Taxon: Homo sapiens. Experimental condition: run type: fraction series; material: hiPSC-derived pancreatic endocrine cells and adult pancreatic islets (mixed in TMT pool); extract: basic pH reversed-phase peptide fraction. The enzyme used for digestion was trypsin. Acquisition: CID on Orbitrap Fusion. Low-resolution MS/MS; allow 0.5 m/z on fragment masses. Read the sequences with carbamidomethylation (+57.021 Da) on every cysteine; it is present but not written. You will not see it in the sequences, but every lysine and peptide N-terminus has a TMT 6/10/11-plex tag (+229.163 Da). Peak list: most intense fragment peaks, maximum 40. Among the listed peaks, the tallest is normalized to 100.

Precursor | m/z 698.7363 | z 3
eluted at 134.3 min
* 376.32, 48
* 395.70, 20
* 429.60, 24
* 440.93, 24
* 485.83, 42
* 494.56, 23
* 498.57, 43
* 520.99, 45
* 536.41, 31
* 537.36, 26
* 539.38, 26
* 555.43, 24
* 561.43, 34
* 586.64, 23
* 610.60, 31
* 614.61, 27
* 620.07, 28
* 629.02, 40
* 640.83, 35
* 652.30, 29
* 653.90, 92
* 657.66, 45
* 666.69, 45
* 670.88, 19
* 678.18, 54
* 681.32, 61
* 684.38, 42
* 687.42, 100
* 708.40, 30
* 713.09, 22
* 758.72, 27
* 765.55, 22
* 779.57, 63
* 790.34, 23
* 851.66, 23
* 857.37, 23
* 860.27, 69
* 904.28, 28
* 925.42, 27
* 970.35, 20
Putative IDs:
1) SVLTQVLTNQQNYK, 90%
Chemical formula: C87[13C]8H158N22[15N]2O28
Matched intensity: 19%
Backbone bonds with an ion: 6 of 13
Source protein: E3 ubiquitin-protein ligase UBR3 (UBR3, Q6ZT12)
Protein positions: 264-277
Annotated peaks: 860.27 b13++; 376.32 y1; 657.66 b10++; 485.83 b7++; 536.41 b8++; 539.38 y2; 857.37 b6